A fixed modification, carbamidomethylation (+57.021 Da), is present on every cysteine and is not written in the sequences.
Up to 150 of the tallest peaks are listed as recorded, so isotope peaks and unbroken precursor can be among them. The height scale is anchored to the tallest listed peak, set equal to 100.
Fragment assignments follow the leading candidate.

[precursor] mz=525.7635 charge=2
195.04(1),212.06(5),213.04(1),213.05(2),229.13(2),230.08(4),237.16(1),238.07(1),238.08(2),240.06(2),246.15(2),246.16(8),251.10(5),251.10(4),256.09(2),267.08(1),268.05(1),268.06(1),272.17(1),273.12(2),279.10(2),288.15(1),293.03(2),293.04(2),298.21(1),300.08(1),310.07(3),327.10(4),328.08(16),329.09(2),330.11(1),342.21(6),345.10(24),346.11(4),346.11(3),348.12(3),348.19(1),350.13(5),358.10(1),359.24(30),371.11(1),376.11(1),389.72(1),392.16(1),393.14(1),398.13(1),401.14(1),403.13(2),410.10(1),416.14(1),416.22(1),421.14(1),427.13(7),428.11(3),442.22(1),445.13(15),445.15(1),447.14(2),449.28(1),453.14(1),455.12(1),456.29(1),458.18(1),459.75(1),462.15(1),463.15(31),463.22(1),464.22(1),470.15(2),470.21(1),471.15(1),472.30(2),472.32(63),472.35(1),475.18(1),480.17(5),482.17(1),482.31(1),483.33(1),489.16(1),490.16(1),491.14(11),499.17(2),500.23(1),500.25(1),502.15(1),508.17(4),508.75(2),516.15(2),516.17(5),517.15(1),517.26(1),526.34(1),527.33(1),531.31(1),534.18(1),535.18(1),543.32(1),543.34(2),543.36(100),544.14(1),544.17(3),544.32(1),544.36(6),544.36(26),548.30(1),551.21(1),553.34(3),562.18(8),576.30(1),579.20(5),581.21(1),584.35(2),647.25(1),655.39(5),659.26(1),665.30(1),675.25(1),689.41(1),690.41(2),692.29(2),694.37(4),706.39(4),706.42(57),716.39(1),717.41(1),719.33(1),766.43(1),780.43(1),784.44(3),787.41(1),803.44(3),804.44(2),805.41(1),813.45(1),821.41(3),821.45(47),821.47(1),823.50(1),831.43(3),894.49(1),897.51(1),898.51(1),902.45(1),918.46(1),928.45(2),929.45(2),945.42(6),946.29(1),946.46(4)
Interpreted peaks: 246.16 (y2 +AR), 359.24 (y3 +I), 472.32 (y4 +I), 543.36 (y5 +A), 706.42 (y6 +Y), 821.45 (y7 +D), 230.08 (b2 +DN), 345.10 (b3 +D), 508.17 (b4 +Y), 579.20 (b5 +A), 692.29 (b6 +I), 229.13 (y2-NH3), 342.21 (y3-NH3), 803.44 (y7-H2O), 918.46 (y8-NH3), 212.06 (b2-H2O), 213.05 (b2-NH3), 327.10 (b3-H2O), 328.08 (b3-NH3), 491.14 (b4-NH3), 562.18 (b5-NH3), 480.17 (a4), 551.21 (a5), 517.26 (precursor-NH3 2+), 251.10 (DY-CO internal), 279.10 (DY internal), 298.21 (AII internal), 348.19 (YAI internal), 350.13 (DYA internal), 393.14 (NDY internal), 346.11 (b3 isotope), 804.44 (y7-H2O isotope)
Likeliest peptide: DNDYAIIAR (almost certain)
Molecular formula: C45H71N13O16
Theoretical neutral mass: 1049.5142 Da
Mass error: -1.6 ppm
Matched intensity: 64%
Bonds covered: 6 of 8
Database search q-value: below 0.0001
Organism: Caulobacter vibrioides

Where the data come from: The specimen is from Caulobacter vibrioides NA1000. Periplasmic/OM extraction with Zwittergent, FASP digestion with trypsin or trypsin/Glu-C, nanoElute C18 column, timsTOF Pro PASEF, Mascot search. Enzyme: trypsin. Run on timsTOF Pro.